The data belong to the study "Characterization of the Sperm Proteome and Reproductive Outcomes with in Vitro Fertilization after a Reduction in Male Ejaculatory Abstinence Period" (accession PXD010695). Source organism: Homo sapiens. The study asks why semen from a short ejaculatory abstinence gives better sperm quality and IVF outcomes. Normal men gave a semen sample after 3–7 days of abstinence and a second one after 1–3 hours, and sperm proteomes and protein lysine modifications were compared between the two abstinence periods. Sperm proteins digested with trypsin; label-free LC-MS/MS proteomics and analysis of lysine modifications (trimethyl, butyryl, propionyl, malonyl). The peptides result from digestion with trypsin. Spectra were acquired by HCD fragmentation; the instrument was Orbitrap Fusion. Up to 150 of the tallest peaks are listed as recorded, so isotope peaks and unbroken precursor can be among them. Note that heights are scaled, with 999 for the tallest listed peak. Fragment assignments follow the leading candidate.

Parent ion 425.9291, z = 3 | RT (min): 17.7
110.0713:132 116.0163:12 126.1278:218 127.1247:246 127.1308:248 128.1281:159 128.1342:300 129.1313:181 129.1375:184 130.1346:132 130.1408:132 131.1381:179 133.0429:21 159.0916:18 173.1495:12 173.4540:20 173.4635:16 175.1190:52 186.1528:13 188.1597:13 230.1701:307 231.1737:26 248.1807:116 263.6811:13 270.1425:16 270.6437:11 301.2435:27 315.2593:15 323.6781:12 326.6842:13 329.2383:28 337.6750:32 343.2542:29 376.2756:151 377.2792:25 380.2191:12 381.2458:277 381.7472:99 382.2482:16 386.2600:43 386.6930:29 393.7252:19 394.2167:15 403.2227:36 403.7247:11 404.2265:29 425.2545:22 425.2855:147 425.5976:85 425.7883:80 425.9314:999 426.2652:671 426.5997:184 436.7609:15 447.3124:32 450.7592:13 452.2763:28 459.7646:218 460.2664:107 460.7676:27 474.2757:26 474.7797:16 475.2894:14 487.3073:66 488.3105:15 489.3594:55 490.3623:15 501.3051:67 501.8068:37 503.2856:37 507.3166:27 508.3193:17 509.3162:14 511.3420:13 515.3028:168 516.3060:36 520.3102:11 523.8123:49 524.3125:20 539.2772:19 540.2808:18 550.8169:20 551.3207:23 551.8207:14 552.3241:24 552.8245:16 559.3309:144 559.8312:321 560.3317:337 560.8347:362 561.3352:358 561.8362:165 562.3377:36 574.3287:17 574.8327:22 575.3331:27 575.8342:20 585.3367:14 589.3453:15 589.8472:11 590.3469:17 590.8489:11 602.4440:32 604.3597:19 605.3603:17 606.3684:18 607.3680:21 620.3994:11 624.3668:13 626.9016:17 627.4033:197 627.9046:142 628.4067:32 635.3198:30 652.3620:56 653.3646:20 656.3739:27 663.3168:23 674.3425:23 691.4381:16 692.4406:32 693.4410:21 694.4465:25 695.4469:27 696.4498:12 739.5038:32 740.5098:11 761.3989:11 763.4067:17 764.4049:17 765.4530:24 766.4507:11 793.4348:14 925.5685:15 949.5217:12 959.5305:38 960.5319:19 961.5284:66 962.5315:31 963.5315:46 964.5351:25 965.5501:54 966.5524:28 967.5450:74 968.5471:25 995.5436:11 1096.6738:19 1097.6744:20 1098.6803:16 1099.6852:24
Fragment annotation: H immonium = 110.0713 | reporter = 126.1278 | reporter = 127.1247 | reporter = 127.1308 | reporter = 128.1281 | reporter = 128.1342 | reporter = 129.1313 | reporter = 129.1375 | reporter = 130.1346 | reporter = 130.1408 | reporter = 131.1381 | whole tag = 230.1701 | whole tag iso1 = 231.1737 | a1 = 301.2435 | b1 = 329.2383 | b4++ = 337.6750 | y1 = 376.2756 | y1 iso1 = 377.2792 | b2 = 386.2600 | b5++ = 394.2167 | precursor+++ = 425.9314 | precursor+++ iso1 = 426.2652 | precursor+++ iso2 = 426.5997 | y5-H2O++ = 436.7609 | b6++ = 450.7592 | y6++ = 474.2757 | y6++ iso1 = 474.7797 | y2 = 489.3594 | y2 iso1 = 490.3623 | y3 = 602.4440 | b4 = 674.3425 | y4 = 739.5038 | y4 iso1 = 740.5098
Candidate sequences:
1) [TMT6plex]-VGEHILK[TMT6plex] with a sodium ion in place of a proton (+21.982 Da) (unlocalised) (confidence 40%)
2) another sequence or form (confidence 60%)
Observed mass: 1274.765 Da